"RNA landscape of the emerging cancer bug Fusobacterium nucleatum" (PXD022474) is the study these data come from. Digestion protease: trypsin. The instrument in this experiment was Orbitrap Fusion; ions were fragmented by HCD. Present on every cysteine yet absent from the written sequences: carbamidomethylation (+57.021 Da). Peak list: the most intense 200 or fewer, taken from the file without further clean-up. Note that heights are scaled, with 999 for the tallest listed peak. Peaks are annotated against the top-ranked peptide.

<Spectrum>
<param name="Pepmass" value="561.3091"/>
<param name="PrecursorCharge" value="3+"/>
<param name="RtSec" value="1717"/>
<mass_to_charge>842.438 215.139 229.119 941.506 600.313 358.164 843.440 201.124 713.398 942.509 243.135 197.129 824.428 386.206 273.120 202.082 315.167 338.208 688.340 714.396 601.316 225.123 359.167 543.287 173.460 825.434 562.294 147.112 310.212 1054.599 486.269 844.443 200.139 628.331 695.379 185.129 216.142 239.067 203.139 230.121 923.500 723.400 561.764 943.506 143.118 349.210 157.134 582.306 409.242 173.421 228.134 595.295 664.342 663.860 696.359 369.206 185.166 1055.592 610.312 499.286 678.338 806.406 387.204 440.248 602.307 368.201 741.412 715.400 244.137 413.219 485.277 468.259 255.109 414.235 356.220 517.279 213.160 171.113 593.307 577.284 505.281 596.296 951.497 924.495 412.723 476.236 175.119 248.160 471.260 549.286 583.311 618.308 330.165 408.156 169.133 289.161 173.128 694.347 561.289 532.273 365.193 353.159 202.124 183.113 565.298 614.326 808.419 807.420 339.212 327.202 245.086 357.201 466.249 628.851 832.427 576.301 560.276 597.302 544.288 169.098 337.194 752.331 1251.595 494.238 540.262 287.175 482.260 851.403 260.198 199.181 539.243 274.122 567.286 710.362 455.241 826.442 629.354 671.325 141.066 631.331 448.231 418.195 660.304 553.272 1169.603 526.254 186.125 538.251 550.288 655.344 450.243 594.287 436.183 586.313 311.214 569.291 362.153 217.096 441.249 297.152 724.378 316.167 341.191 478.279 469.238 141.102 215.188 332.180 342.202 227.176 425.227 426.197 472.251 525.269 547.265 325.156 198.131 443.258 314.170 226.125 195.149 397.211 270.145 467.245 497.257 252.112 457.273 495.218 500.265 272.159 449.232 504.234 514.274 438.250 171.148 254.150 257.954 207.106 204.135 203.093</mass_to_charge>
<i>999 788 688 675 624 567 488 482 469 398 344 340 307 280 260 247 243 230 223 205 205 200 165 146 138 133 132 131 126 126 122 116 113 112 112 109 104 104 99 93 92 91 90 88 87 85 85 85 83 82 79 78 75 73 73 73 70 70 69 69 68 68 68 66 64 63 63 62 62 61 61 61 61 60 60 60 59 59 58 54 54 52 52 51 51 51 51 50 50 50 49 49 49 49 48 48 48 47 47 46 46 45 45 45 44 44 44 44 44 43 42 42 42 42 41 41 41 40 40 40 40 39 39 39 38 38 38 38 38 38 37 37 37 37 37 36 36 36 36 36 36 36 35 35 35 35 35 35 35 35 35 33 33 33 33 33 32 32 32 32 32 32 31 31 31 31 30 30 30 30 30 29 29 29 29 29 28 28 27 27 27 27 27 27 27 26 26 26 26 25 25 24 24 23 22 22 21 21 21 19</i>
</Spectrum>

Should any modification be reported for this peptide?
Negative.

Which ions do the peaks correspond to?
147.11: y1 +K
248.16: y2 +T
349.21: y3 +T
486.27: y4 +H
543.29: y5 +G
600.31: y6 +G
713.40: y7 +I
357.20: y7++
842.44: y8 +E
941.51: y9 +V
471.26: y9++
1054.60: y10 +L
663.86: y13++ +ASN
243.14: b2 +EL
356.22: b3 +I
628.33: b6 +ASN
741.41: b7 +L
332.18: y3-NH3
468.26: y4-H2O
469.24: y4-NH3
525.27: y5-H2O
526.25: y5-NH3
582.31: y6-H2O
695.38: y7-H2O
696.36: y7-NH3
824.43: y8-H2O
412.72: y8-H2O++
923.50: y9-H2O
576.30: y11-NH3++
655.34: y13-NH3++
225.12: b2-H2O
338.21: b3-H2O
409.24: b4-H2O
610.31: b6-H2O
723.40: b7-H2O
724.38: b7-NH3
215.14: a2
143.12: internal IG-CO
157.13: internal IA-CO
171.11: internal IG
185.13: internal IA
185.17: internal LV-CO
199.18: internal LI-CO
200.14: internal NL-CO
201.12: internal VE-CO
202.08: internal SN
213.16: internal LV
227.18: internal LI
228.13: internal NL
229.12: internal VE
252.11: internal GGH
254.15: internal IAS-H2O
255.11: internal ASN-H2O
272.16: internal IAS
273.12: internal ASN
315.17: internal SNL
327.20: internal NLV
342.20: internal LVE
353.16: internal GGHT
365.19: internal IGGH
386.21: internal IASN
414.24: internal SNLV
216.14: a2 isotope
226.13: b2-H2O isotope
230.12: internal VE isotope
244.14: b2 isotope
274.12: internal ASN isotope
339.21: b3-H2O isotope
544.29: y5 isotope
583.31: y6-H2O isotope
601.32: y6 isotope
714.40: y7 isotope
715.40: y7 2nd isotope
825.43: y8-H2O isotope
826.44: y8-H2O 2nd isotope
843.44: y8 isotope
844.44: y8 2nd isotope
924.50: y9-H2O isotope
942.51: y9 isotope
943.51: y9 2nd isotope

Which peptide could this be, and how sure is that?
ELIASNLVEIGGHTTK (0.99)